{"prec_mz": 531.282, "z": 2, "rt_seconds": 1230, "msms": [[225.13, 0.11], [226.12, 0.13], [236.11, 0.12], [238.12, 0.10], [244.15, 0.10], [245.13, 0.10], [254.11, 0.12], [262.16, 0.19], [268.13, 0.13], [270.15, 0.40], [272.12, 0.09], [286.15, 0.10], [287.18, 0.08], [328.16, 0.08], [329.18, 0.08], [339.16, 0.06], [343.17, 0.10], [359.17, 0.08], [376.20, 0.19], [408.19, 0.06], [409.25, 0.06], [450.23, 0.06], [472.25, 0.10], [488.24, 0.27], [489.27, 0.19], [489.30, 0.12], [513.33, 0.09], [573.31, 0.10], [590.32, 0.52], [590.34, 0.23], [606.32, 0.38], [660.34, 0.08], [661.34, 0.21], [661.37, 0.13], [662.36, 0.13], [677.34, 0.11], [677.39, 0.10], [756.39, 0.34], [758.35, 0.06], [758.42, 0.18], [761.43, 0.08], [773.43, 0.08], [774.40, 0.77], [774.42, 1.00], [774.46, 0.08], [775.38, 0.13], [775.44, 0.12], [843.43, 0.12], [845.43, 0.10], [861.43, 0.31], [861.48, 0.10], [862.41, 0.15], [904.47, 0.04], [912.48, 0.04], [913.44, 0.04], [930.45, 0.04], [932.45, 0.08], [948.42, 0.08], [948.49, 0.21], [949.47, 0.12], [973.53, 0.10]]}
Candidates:
1. ISSERSGTPK (0.60)
2. MRRELSNR (0.10)
3. none of these (0.30)
Another sequence also explains some of the peaks.
Peak labels for the leading candidate: y7 at 774.42 | y9 at 948.49 | y5 at 489.27 | b5 at 573.31 | int(SGTP) at 343.17 | b6 at 660.34

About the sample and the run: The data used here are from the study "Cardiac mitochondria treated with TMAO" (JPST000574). The specimen is from Mus musculus. Conditions of this sample: run type: fraction series; material: cardiac mitochondria; extract: SDS-PAGE in-gel tryptic digest. Proteolysis was carried out with trypsin. The experiment used TripleTOF 5600 as its mass spectrometer.